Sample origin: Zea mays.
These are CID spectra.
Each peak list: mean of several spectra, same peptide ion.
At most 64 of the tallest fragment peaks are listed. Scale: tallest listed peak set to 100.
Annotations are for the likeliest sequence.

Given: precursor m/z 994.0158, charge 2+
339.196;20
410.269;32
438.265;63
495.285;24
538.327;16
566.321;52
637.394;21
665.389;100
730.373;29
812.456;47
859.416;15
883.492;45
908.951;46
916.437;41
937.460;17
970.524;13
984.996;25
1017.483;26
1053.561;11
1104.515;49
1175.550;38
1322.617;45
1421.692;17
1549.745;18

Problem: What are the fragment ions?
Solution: [(730.37, "y7+"), (859.42, "y8+"), (916.44, "y9+"), (1017.48, "y10+"), (1104.52, "y11+"), (1175.55, "y12+"), (1322.62, "y13+"), (1421.69, "y14+"), (1549.75, "y16+"), (908.95, "y19++"), (937.46, "y20++"), (339.20, "b4+"), (438.27, "b5+"), (495.29, "b6+"), (566.32, "b7+"), (665.39, "b8+"), (812.46, "b9+"), (883.49, "b10+"), (970.52, "b11+"), (1053.56, "b12-H2O+"), (410.27, "a5+"), (538.33, "a7+"), (637.39, "a8+"), (985.00, "prec-H2O++")]

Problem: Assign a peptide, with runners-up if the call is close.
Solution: LGPAVGAVFASTGEGQEAAVR, 99%

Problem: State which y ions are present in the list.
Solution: y7, y8, y9, y10, y11, y12, y13, y14, y16, y19 and y20.

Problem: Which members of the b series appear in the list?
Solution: b4, b5, b6, b7, b8, b9, b10 and b11.

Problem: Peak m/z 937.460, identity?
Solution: Peak at m/z 937.460, assigned y20++: the last 20 residues (GPAVGAVFASTGEGQEAAVR), charge 2+.

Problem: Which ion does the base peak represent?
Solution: For m/z 665.389, the assignment is b8+: the first 8 residues (LGPAVGAV), charge 1+.